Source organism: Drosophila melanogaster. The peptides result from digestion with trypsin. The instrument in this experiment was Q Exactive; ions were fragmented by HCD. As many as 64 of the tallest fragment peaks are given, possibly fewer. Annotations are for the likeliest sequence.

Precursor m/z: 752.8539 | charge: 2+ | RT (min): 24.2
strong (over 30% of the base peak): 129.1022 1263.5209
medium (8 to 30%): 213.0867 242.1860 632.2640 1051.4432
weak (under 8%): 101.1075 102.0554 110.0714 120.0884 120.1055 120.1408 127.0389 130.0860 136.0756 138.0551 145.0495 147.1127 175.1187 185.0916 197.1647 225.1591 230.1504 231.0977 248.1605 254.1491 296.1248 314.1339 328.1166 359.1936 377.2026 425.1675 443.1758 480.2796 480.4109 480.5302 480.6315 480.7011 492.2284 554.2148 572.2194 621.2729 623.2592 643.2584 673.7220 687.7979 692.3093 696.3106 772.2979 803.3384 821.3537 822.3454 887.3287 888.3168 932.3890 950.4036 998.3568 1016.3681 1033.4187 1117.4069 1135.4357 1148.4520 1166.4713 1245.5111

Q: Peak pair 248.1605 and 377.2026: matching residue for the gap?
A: Gap: 129.0421 | Match: glutamate (E) | Residue mass: 129.0426

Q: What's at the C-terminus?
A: It is lysine (K).

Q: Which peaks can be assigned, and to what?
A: 147.1127 [y1 +K]; 248.1605 [y2 +T]; 377.2026 [y3 +E]; 492.2284 [y4 +D]; 621.2729 [y5 +E]; 692.3093 [y6 +A]; 821.3537 [y7 +E]; 1051.4432 [y9 +TE]; 1166.4713 [y10 +D]; 1263.5209 [y11 +P]; 632.2640 [y11++]; 696.3106 [y12++ +K]; 242.1860 [b2 +LK]; 129.1022 [y1-H2O]; 130.0860 [y1-NH3]; 230.1504 [y2-H2O]; 359.1936 [y3-H2O]; 803.3384 [y7-H2O]; 932.3890 [y8-H2O]; 1148.4520 [y10-H2O]; 1245.5111 [y11-H2O]; 623.2592 [y11-H2O++]; 687.7979 [y12-NH3++]; 225.1591 [b2-NH3]; 185.0916 [int(PD-CO)]; 213.0867 [int(PD)]; 231.0977 [int(TE)]; 296.1248 [int(PDT-H2O)]; 314.1339 [int(PDT)]; 443.1758 [int(PDTE)]; 572.2194 [int(PDTEE)]; 643.2584 [int(PDTEEA)]; 101.1075 [Imm-K]; 102.0554 [Imm-E]

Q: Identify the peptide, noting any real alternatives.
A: LKPDTEEAEDETK
ID confidence: confident, 99%
Other contenders: none in contention

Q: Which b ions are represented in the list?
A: b2.

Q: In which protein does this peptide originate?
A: Probable ATP-dependent RNA helicase DDX23 (Dmel\CG10333, Q9VJ74), residues 578 to 590 (other genes whose proteins hold it: 1).

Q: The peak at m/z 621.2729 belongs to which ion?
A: For m/z 621.2729, the assignment is y5: the last 5 residues (EDETK), charge 1+.

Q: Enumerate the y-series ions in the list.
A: y1, y2, y3, y4, y5, y6, y7, y9, y10, y11 and y12.